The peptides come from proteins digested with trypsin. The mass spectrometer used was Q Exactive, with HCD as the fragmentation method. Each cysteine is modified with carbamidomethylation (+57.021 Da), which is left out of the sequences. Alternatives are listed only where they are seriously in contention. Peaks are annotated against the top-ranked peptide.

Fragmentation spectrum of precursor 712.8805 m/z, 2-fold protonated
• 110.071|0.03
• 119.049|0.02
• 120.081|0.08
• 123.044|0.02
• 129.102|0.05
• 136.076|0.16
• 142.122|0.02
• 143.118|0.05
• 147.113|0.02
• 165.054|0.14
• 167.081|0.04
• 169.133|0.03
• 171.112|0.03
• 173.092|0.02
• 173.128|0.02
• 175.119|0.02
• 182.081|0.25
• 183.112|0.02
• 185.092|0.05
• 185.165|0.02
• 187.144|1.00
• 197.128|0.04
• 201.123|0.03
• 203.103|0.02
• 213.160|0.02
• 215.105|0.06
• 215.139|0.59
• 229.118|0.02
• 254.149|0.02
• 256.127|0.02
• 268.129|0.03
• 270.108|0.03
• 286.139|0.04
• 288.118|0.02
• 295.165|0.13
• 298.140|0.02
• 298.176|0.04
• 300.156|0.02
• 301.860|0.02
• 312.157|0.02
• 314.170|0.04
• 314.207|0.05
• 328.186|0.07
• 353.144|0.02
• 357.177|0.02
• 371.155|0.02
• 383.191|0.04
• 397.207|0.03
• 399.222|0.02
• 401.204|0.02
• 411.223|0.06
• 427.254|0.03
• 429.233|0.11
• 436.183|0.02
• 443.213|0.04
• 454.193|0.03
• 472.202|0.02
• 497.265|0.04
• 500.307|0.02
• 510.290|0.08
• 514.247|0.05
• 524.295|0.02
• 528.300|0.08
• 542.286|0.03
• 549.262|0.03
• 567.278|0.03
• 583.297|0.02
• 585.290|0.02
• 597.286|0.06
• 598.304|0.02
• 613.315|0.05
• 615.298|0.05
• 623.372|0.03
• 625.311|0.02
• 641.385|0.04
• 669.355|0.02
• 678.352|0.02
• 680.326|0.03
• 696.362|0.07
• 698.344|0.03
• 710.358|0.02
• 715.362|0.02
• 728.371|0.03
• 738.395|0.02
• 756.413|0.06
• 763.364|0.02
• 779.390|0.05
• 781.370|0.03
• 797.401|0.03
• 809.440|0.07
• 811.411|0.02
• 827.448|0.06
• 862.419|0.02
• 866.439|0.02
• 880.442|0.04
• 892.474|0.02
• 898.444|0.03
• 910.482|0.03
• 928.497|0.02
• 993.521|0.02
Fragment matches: {"187.144": "a2", "215.139": "b2", "182.081": "y1", "136.076": "immonium Y", "295.165": "y2", "429.233": "b4", "510.290": "b5-H2O", "528.300": "b5", "328.186": "internal IVD", "809.440": "b8-H2O", "411.223": "b4-H2O", "756.413": "b7", "827.448": "b8", "314.207": "b3", "185.092": "internal TT-H2O", "314.170": "internal VDV", "197.128": "b2-H2O", "497.265": "y4", "641.385": "b6", "443.213": "internal DVLD", "910.482": "b9-H2O", "201.123": "internal LD-CO", "623.372": "b6-H2O", "427.254": "internal IVDV", "270.108": "internal DAT-H2O", "173.092": "internal AT", "203.103": "internal TT", "213.160": "internal IV", "399.222": "internal VLDA", "738.395": "b7-H2O", "401.204": "internal LDAT", "500.307": "a5", "300.156": "internal LDA", "928.497": "b9", "185.165": "internal IV-CO", "288.118": "internal DAT", "229.118": "internal LD", "598.304": "y5"}
Assignment: TIVDVLDATTTLY
Posterior probability: 99%
Mods: none
Formula: C64H105N13O23
Calculated monoisotopic mass: 1423.7446 Da
Cleavages seen: 10 of 12
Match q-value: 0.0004
Precursor neutral mass: 1423.746 Da